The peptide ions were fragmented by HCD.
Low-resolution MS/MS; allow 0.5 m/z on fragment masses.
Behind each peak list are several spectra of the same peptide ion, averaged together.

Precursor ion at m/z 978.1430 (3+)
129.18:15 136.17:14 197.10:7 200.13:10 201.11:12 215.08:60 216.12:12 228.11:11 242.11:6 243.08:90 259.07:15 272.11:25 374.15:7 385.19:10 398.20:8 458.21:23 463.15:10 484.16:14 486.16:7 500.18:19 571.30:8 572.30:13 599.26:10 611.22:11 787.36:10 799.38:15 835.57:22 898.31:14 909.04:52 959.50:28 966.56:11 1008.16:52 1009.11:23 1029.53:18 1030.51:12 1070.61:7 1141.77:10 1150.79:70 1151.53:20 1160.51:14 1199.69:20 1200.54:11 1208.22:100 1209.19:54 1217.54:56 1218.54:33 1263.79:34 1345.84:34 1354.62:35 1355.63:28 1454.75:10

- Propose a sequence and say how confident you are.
  LEFQDGDLVVFSEVHGMTELNDGKPR, confident, 99%

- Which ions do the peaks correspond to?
  272.11 [y2] | 201.11 [y3 2+] | 572.30 [y5] | 799.38 [y7] | 1029.53 [y9] | 1160.51 [y10] | 1217.54 [y11] | 1354.62 [y12] | 835.57 [y15 2+] | 909.04 [y16 2+] | 1008.16 [y18 2+] | 1150.79 [y21 2+] | 1208.22 [y22 2+] | 1345.84 [y24 2+] | 243.08 [b2] | 500.18 [b4-H2O] | 787.36 [b7-H2O] | 215.08 [a2] | 1030.51 [y9 13C] | 1218.54 [y11 13C] | 1355.63 [y12 13C]

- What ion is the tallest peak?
  m/z 1208.22 is due to y22 2+, that is, the last 22 residues (DGDLVVFSEVHGMTELNDGKPR), charge 2+.

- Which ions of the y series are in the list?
  y2, y3, y5, y7, y9, y10, y11, y12, y15, y16, y18, y21, y22 and y24.